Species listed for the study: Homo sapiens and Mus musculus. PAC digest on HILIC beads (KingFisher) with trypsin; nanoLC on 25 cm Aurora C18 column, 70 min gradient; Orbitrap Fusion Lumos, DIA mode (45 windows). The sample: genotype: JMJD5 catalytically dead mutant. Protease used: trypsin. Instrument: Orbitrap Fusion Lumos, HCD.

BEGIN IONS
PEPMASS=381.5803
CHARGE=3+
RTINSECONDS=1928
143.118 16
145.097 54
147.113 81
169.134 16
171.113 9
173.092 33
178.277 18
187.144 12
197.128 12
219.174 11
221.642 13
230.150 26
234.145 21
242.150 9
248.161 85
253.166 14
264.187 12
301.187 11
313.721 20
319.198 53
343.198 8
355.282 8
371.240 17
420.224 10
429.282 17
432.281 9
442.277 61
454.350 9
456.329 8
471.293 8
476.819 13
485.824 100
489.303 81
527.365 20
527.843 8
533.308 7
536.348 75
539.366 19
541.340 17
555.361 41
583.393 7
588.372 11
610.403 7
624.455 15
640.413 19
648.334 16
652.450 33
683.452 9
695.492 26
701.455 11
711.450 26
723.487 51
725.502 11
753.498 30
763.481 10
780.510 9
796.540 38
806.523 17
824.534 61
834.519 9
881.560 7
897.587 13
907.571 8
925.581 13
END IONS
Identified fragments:
* 143.118 = GL-CO internal
* 145.097 = a2
* 147.113 = y1
* 171.113 = GL internal
* 173.092 = b2
* 221.642 = b4++
* 230.150 = y2-H2O
* 242.150 = GLA internal
* 248.161 = y2
* 301.187 = y3-H2O
* 319.198 = y3
* 343.198 = GLAT internal
* 371.240 = TIR internal
* 429.282 = y8++
* 432.281 = y4
* 442.277 = b4
* 471.293 = y5-H2O
* 476.819 = y9-H2O++
* 485.824 = y9++
* 489.303 = y5
* 527.365 = a5
* 536.348 = y10++
* 555.361 = b5
* 588.372 = y6
* 683.452 = y7-H2O
* 701.455 = y7
* 711.450 = b7
* 796.540 = a8
* 806.523 = b8-H2O
* 824.534 = b8
Putative peptide: ATIRIVGLATK
ID confidence: 99%
Modifications: none
Elemental formula: C51H95N15O14
Calculated monoisotopic mass: 1141.7183 Da
Residues the ladder does not order: none